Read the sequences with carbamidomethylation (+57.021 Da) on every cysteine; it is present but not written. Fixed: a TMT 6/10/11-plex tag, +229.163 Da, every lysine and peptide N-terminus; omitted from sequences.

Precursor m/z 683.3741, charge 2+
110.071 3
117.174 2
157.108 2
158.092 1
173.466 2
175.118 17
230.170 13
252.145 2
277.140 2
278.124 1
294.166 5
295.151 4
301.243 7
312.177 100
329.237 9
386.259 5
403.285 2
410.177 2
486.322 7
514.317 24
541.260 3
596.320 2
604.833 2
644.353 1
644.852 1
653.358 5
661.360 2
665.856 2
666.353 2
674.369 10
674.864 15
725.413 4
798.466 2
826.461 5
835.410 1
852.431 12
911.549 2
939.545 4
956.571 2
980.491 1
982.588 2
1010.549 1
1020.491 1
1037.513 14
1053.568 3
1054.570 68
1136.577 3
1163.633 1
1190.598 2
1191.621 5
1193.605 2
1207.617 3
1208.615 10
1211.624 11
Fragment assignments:
- 175.118: y1 +R
- 312.177: y2 +H
- 852.431: y7
- 980.491: y8 +Q
- 1037.513: y9 +G
- 329.237: b1 +V
- 386.259: b2 +G
- 514.317: b3 +Q
- 725.413: b5 +PN
- 826.461: b6 +T
- 939.545: b7 +I
- 1054.570: b8 +D
- 1191.621: b9 +H
- 596.320: b9(2+)
- 157.108: y1-H2O
- 158.092: y1-NH3
- 294.166: y2-H2O
- 295.151: y2-NH3
- 410.177: y3-NH3
- 835.410: y7-NH3
- 1020.491: y9-NH3
- 301.243: a1
- 486.322: a3
- 798.466: a6
- 911.549: a7
- 1163.633: a9
- 674.369: p-H2O(2+)
- 674.864: p-NH3(2+)
- 541.260: PNTID internal
- 110.071: imm. H
- 230.170: intact tag
Ranking:
* VGQPNTIDHR	99%
Modifications: only the fixed ones; Chemical formula: C55[13C]4H97N18[15N]O18; Share of listed intensity explained: 85%; Bond coverage: 8 of 9; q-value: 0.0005; Taxon: Chaetomium thermophilum; Measured neutral mass: 1364.734 Da; Order taken from the database: P4-N5

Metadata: The sample was obtained from Thermochaetoides thermophila. The sample: strain: CGMCC 3.17990; material: mycelium; medium: CCM medium; time: 3 days growth; temperature: 30, 50 and 55 °C mixed in one TMT set; fraction: 16. Enzyme: trypsin. Spectra were acquired by HCD fragmentation; the instrument was Q Exactive Plus.